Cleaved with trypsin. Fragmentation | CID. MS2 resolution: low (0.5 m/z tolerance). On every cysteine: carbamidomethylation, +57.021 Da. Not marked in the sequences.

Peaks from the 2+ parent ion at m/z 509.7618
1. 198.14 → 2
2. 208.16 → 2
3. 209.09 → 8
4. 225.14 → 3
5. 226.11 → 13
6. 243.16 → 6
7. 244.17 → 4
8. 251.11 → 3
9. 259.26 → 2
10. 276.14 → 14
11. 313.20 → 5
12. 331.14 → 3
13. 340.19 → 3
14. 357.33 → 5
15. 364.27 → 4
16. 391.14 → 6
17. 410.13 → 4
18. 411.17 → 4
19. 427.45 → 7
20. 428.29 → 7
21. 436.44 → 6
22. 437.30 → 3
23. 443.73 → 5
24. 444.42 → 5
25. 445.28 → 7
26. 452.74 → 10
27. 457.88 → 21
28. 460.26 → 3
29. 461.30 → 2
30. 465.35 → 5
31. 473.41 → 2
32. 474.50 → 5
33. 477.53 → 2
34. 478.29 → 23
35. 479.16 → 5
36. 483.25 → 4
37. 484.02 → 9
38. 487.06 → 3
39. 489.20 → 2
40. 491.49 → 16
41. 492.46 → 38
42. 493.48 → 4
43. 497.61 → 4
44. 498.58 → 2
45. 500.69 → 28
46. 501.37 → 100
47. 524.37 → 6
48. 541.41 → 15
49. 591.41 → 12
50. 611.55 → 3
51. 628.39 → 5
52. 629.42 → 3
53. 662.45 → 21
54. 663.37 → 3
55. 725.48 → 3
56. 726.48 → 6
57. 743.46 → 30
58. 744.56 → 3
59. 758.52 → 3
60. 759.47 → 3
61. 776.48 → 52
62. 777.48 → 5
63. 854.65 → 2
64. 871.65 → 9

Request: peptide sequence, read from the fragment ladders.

From precursor m/z 509.7618 and charge 2+, the neutral mass comes to 1017.509 Da.

The y series goes from the C-terminus, and its starting value is water plus a proton (19.018):
y2 276.14: +257.12 = a mass that would fit A + W, or C(+57.02) + P, or E + K/Q, or R + T
y4 478.29: +202.15 = a mass that would fit A + M, or D + S, or T + T
y5 591.41: +113.12 = L/I
y6 662.45: +71.04 = A
y7 776.48: +114.03 = N
From the last y ion to the whole peptide (MH+): 242.04 = a mass that would fit E + L/I, or K/Q + N

The b series is read from the N-terminus and starts from a proton (1.007):
b2 243.16: +242.15 = a mass that would fit E + L/I, or K/Q + N
b3 357.33: +114.17 = N
b5 541.41: +184.08 = a mass that would fit A + L/I, or P + S
b6 628.39: +86.98 = S
b7 743.46: +115.07 = D
b8 871.65: +128.19 = K/Q
How far from the last b ion to MH+ minus water? 128.86 = E

What the steps support is [242.15 Da]NALSD(K/Q)E; they leave the rest open. Mass does not tell L from I, so L stands for either.

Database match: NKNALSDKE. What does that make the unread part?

242.15: NK, 242.138 by calculation
Whole peptide: calculated 1017.509 Da, measured 1017.509.

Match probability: 0.99
Matched peaks: 776.48 (y7) | 743.46 (b7) | 500.69 (parent-H2O²⁺) | 478.29 (y4) | 662.45 (y6) | 541.41 (b5) | 276.14 (y2) | 226.11 (b2-NH3) | 591.41 (y5) | 452.74 (y8²⁺) | 871.65 (b8) | 524.37 (b5-NH3) | 726.48 (b7-NH3) | 243.16 (b2) | 479.16 (y4 M+1) | 628.39 (b6) | 357.33 (b3) | 777.48 (y7 M+1) | 759.47 (y7-NH3) | 758.52 (y7-H2O) | 340.19 (b3-NH3) | 744.56 (b7 M+1) | 725.48 (b7-H2O) | 225.14 (b2-H2O) | 460.26 (y4-H2O) | 663.37 (y6 M+1) | 259.26 (y2-NH3)